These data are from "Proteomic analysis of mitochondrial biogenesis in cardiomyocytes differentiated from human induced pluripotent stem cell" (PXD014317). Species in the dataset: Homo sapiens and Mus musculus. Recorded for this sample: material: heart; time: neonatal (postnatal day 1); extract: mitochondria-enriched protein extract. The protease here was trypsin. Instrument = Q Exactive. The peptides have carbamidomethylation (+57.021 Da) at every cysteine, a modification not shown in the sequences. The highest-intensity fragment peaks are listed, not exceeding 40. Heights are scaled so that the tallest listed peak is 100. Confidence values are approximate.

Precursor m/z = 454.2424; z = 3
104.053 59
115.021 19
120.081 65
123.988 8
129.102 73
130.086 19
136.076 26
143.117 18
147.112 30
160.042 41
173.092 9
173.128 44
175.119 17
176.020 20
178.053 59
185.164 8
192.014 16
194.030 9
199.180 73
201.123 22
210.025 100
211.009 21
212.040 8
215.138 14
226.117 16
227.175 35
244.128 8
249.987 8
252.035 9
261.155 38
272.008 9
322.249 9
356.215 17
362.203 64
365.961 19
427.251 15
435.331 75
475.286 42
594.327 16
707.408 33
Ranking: {"LIEAVDNMLTNK": 0.99}
Formula: C58H101N15O20S
Monoisotopic mass: 1359.7068 Da
Explained intensity: 41%
Backbone bonds with an ion: 7 of 11
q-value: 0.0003
From protein: EH domain-containing protein 4 (Ehd4, Q9EQP2)
Taxon: Mus musculus
Stretches of unproven order: V5-M8
Interpreted peaks: 104.05 -> M immonium, 129.10 -> y1-H2O+, 130.09 -> y1-NH3+, 147.11 -> y1+, 173.09 -> y3-NH3++, 199.18 -> a2+, 227.18 -> b2+, 244.13 -> y2-NH3+, 261.16 -> y2+, 356.22 -> b3+, 362.20 -> y3+, 427.25 -> b4+, 475.29 -> y4+